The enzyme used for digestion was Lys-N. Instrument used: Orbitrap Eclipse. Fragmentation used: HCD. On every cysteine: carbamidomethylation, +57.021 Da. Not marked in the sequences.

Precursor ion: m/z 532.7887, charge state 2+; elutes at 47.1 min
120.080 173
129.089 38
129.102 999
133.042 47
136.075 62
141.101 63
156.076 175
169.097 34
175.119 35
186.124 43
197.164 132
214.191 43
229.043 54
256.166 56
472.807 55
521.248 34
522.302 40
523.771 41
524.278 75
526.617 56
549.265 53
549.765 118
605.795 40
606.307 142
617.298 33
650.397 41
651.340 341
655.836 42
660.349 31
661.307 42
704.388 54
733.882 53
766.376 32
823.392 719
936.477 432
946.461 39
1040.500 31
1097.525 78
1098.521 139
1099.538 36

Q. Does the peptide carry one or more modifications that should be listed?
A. No, none to report.

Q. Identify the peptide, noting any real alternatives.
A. KIGDFRSLE
Confidence: 0.99

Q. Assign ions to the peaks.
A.
120.080 → immonium F
214.191 → a2
524.278 → p-NH3^2+
651.340 → y5
766.376 → y6
823.392 → y7
936.477 → y8